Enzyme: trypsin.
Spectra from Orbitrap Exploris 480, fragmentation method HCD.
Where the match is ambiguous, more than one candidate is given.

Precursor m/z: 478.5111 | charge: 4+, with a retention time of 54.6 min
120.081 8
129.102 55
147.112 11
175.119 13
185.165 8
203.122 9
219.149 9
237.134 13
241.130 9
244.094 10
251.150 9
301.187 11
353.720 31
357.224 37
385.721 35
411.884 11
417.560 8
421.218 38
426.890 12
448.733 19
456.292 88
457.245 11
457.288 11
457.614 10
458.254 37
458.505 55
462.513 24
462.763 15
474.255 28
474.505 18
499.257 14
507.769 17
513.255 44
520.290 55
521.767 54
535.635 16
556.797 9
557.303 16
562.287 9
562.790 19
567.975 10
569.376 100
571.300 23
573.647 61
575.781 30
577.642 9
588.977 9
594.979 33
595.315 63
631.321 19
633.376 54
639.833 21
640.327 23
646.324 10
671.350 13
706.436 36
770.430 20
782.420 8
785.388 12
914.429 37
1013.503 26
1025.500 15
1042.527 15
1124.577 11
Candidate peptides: {"KNERSALNEVHLVVM(ox)R": 0.99}
Theoretical neutral mass: 1910.0156 Da; Precursor error: -0.2 ppm; Intensity explained: 62%; Backbone bonds with an ion: 9 of 15; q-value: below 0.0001; Residues the ladder does not order: N2-L7, V14-M15
Peak annotations:
120.081 8 ?
129.102 55 ?
147.112 11 ?
175.119 13 y1
185.165 8 ?
203.122 9 ?
219.149 9 ?
237.134 13 ?
241.130 9 ?
244.094 10 ?
251.150 9 ?
301.187 11 ?
353.720 31 y6-CH4SO++
357.224 37 y3-CH4SO
385.721 35 y6++
411.884 11 ?
417.560 8 ?
421.218 38 y3
426.890 12 b11+++
448.733 19 b8-NH3++
456.292 88 y4-CH4SO
457.245 11 b8++
457.288 11 ?
457.614 10 ?
458.254 37 ?
458.505 55 ?
462.513 24 prec-CH4SO++++
462.763 15 prec-CH4SO++++ M+1
474.255 28 prec-NH3++++
474.505 18 prec-NH3++++ M+1
499.257 14 ?
507.769 17 ?
513.255 44 b9-NH3++
520.290 55 y4
521.767 54 b9++
535.635 16 ?
556.797 9 y9++
557.303 16 ?
562.287 9 ?
562.790 19 b10-NH3++
567.975 10 ?
569.376 100 y5-CH4SO
571.300 23 b10++
573.647 61 ?
575.781 30 ?
577.642 9 ?
588.977 9 ?
594.979 33 y15+++
595.315 63 y15+++ M+1
631.321 19 b11-NH3++
633.376 54 y5
639.833 21 b11++
640.327 23 ?
646.324 10 ?
671.350 13 ?
706.436 36 y6-CH4SO
770.430 20 y6
782.420 8 b7-NH3
785.388 12 ?
914.429 37 ?
1013.503 26 ?
1025.500 15 b9-NH3
1042.527 15 b9
1124.577 11 b10-NH3